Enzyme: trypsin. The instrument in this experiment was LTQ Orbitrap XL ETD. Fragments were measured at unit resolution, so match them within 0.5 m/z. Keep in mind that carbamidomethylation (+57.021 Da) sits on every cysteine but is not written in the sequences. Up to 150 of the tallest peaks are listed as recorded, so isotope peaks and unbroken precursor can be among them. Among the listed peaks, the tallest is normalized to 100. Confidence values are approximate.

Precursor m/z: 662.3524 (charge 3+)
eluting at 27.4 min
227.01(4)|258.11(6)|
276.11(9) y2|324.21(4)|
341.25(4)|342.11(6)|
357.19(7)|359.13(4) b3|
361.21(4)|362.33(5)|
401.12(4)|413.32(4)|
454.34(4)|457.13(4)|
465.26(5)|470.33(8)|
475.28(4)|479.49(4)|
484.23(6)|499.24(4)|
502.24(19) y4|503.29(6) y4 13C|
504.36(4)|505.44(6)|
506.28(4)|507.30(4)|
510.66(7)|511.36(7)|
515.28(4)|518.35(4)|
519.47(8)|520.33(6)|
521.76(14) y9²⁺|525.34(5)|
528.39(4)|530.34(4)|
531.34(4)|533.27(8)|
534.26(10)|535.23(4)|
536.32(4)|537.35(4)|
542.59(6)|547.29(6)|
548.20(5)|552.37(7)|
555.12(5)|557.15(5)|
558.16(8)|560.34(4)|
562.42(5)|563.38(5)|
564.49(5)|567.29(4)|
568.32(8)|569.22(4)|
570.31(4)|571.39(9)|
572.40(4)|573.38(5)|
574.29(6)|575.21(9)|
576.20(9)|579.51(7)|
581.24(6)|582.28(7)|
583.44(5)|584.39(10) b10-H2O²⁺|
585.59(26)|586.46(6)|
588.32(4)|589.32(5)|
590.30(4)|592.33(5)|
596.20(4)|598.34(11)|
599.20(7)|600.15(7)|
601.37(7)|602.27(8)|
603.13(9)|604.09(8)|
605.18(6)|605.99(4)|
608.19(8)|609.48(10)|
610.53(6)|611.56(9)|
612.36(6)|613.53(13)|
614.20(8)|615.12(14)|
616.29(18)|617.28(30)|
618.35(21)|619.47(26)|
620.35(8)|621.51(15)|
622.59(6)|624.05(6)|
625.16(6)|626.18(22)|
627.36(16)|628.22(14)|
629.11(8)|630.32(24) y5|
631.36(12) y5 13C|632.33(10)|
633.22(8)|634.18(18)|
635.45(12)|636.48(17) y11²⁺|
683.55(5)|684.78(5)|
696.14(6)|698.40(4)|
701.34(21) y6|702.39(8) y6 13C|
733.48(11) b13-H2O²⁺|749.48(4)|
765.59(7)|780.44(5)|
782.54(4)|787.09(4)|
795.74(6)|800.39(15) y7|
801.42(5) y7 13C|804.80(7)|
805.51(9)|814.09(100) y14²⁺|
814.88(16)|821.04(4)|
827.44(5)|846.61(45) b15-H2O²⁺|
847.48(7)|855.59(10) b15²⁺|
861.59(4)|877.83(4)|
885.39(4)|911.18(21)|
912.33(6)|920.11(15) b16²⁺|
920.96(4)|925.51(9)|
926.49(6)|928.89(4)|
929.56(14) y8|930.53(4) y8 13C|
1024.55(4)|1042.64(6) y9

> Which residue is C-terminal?
K, lysine.

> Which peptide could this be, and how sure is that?
1. ETKPEETKLEVAKPEEK, 99%

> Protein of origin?
Present in the outer mitochondrial membrane proteome 22 (C4B63_9g377, A0A2V2VSJ2), residues 87 to 103.

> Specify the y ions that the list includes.
y2, y4, y5, y6, y7, y8, y9, y11 and y14.